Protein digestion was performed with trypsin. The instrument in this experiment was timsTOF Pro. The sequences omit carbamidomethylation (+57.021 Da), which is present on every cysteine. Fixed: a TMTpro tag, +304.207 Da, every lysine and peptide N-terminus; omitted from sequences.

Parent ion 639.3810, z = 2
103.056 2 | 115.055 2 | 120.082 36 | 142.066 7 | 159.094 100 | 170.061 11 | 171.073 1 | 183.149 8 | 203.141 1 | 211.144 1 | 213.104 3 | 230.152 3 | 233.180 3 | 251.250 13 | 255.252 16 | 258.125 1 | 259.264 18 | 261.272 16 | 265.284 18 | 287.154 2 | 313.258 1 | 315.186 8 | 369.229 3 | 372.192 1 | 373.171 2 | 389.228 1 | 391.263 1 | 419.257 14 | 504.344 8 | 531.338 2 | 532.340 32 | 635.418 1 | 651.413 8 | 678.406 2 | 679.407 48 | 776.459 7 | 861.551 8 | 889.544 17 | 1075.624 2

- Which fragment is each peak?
  203.14: y2 +AL | 419.26: b1 +N | 532.34: b2 +I | 679.41: b3 +F | 776.46: b4 +P | 889.54: b5 +I | 1075.62: b6 +W | 391.26: a1 | 504.34: a2 | 651.41: a3 | 861.55: a5 | 183.15: internal PI-28 | 211.14: internal PI | 258.13: internal WA | 120.08: immonium F | 159.09: immonium W

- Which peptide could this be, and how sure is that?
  {"NIFPIWAL": "98%"}